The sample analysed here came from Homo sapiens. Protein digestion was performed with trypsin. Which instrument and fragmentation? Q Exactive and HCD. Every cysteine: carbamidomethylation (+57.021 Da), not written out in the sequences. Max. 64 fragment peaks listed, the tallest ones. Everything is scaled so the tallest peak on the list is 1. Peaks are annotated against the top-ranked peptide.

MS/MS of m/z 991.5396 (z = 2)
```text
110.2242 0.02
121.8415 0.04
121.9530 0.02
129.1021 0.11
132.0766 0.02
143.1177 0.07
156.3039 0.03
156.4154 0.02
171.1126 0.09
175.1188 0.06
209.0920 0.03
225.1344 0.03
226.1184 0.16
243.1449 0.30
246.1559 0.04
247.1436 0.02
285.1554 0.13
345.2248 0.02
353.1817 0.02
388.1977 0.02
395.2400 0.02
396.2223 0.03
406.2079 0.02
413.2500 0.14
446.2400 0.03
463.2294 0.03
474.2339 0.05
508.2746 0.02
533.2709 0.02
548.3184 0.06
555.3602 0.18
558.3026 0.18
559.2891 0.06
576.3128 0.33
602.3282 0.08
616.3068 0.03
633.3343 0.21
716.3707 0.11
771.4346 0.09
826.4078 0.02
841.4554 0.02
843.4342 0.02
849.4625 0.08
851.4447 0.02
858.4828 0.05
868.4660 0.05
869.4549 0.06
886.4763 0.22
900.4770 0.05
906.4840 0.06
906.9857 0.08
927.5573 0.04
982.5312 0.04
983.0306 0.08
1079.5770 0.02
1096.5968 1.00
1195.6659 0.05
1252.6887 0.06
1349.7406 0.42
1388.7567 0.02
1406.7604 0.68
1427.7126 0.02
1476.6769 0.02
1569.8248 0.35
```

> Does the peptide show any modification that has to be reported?
Negative.

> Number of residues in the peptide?
A total of 19 residues.

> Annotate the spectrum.
1096.5968 is y10, 1406.7604 is y14, 1349.7406 is y13, 1569.8248 is y15, 576.3128 is b5, 243.1449 is internal NK, 886.4763 is b9, 633.3343 is b6, 558.3026 is b5-H2O, 555.3602 is y5, 413.2500 is b4, 285.1554 is b3, 171.1126 is b2, 771.4346 is y7, 906.9857 is y17++ isotope, 983.0306 is precursor-NH3++, 849.4625 is y16++, 143.1177 is a2, 559.2891 is b5-NH3, 548.3184 is a5, 869.4549 is b9-NH3, 175.1188 is y1, 1252.6887 is y12, 906.4840 is y17++, 900.4770 is y8, 868.4660 is b9-H2O, 858.4828 is a9, 1195.6659 is y11, 982.5312 is precursor-H2O++, 246.1559 is y2, 396.2223 is b4-NH3, 463.2294 is internal NKYG, 446.2400 is internal KYGP, 616.3068 is b6-NH3, 406.2079 is internal NKY, 395.2400 is b4-H2O, 345.2248 is y3, 1388.7567 is y14-H2O, 1079.5770 is y10-NH3, 1427.7126 is b14

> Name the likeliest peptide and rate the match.
1. AVNKYGPGVPVESEPIVAR (confidence 0.99)

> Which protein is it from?
Titin (TTN, Q8WZ42), residues 30143 to 30161.

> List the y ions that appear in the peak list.
y1, y2, y3, y5, y7, y8, y10, y11, y12, y13, y14, y15, y16 and y17.

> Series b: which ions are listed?
b2, b3, b4, b5, b6, b9 and b14.